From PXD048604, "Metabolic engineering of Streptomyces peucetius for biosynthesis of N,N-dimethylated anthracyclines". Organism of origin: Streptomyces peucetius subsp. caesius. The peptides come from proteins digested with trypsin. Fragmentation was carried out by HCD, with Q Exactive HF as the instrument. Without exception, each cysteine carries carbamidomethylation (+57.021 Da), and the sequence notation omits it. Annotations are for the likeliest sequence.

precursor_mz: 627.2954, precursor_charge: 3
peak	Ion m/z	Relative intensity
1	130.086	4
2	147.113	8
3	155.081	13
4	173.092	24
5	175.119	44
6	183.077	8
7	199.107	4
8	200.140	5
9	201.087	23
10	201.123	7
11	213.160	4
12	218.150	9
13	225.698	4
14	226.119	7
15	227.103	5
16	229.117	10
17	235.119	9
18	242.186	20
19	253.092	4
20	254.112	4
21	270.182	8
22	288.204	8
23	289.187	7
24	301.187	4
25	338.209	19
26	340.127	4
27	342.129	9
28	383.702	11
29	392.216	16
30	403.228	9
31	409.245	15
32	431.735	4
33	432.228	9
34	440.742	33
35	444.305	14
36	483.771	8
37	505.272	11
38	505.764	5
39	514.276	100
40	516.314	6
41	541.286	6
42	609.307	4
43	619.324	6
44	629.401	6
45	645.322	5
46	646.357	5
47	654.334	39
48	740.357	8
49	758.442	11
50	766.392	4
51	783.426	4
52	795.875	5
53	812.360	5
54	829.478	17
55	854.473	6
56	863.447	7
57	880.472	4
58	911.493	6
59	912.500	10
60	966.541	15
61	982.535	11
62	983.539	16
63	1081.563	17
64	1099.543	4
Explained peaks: 175.12 = y1, 403.23 = y3, 516.31 = y4, 629.40 = y5, 758.44 = y6, 829.48 = y7, 966.54 = y8, 483.77 = y8 2+, 1081.56 = y9, 541.29 = y9 2+, 654.33 = y11 2+, 740.36 = y13 2+, 201.09 = b2, 645.32 = y11-H2O 2+, 795.88 = y14-H2O 2+, 183.08 = b2-H2O, 254.11 = b3-H2O, 173.09 = a2, 342.13 = int DPE
What it could be:
  EAAEGDPEDHAELLVER: high, 99%
Mods: none | Formula: C78H122N22O32 | Calculated mass: 1878.8595 Da | Error: +2.6 ppm | Matched intensity: 36% | Protein: DUF4240 domain-containing protein (OGH68_09640, A0ABY6IHG1) | Location: 15-31 | Taxon: Streptomyces peucetius | Measured neutral mass: 1878.864 Da | Order not fixed by the main ion series: E1-A2, A3-E4, G5-D6, P7-E8, V15-E16